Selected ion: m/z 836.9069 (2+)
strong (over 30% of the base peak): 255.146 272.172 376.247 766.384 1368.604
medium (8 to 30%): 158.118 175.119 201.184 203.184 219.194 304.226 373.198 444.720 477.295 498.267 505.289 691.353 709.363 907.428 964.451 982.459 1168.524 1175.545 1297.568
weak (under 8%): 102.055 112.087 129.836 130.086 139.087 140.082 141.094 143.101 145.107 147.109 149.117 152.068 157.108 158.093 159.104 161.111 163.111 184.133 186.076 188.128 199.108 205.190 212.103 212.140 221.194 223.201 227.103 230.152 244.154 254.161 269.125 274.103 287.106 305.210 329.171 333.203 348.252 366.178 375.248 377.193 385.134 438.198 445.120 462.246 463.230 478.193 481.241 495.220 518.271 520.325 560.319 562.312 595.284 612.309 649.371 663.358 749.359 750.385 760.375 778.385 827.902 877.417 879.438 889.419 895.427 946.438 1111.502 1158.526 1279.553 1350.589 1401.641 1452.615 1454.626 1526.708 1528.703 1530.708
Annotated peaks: immonium E 102.055 | immonium R-NH3 112.087 | y1-H2O 157.108 | y1-NH3 158.093 | y1 175.119 | internal PE-CO 199.108 | internal PN 212.103 | internal PE 227.103 | y2-H2O 254.161 | y2-NH3 255.146 | internal GPN 269.125 | y2 272.172 | internal GES 274.103 | tag ion 305.210 | a1 348.252 | internal GPNP 366.178 | b1 376.247 | internal PNPE 438.198 | a2 477.295 | y4-NH3 481.241 | y4 498.267 | b2 505.289 | b3 562.312 | y5-NH3 595.284 | y5 612.309 | a4 663.358 | b4 691.353 | y6 709.363 | y7-NH3 749.359 | a5 750.385 | b5-H2O 760.375 | y7 766.384 | b5 778.385 | precursor-H2O++ 827.902 | y8-H2O 877.417 | a6 879.438 | b6-H2O 889.419 | y8 895.427 | b6 907.428 | b7-H2O 946.438 | b7 964.451 | y9 982.459 | y10 1111.502 | b9-NH3 1158.526 | y11 1168.524 | b9 1175.545 | y12-H2O 1279.553 | y12 1297.568 | b11 1401.641
Candidate: (+304.21)-AEGESEGPNPEPR - 0.99
Calculated mass: 1671.8007 Da | Error: -0.9 ppm | Matched intensity: 67% | Bond coverage: 11 of 12 | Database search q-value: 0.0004 | Protein match: Serine and arginine rich splicing factor 4 (Srsf4, G3V798) | Order not fixed by the main ion series: P10-E11

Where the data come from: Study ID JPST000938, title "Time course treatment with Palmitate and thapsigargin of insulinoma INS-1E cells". Sample: Rattus rattus. The enzyme used for digestion was trypsin. How were the spectra acquired? On LTQ Orbitrap Velos, using HCD.